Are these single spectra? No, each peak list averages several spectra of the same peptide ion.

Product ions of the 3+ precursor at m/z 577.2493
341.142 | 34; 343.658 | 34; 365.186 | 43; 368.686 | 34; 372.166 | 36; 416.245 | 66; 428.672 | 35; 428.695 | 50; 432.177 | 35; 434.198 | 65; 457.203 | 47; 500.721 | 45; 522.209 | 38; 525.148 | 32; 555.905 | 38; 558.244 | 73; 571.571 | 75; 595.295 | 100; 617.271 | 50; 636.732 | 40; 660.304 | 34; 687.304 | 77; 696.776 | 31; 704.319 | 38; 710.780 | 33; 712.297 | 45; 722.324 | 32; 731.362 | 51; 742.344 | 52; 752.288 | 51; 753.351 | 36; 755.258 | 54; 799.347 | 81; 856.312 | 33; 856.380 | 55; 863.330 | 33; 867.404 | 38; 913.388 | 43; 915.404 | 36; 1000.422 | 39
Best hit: KQDGEGDSGGGM(+15.99)GDYLK
Est. probability: 90%
Also possible: none
Modified residues: oxidation on M12
Intensity explained: 44%
Backbone bonds with an ion: 7 of 16
Order not shown by the fragments: K1-E5, G6-D7, G13-K17
Matched peaks: 428.672 is b9-H2O 2+, 428.695 is y8 2+, 457.203 is y9 2+, 500.721 is y10 2+, 555.905 is parent-CH4SO 3+, 558.244 is b5, 571.571 is parent-NH3 3+, 595.295 is y5, 712.297 is b7-H2O, 742.344 is y6, 799.347 is y7, 856.312 is b9-H2O, 856.380 is y8, 913.388 is y9, 1000.422 is y10

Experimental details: Source organism: Zea mays. Dissociation method: CID.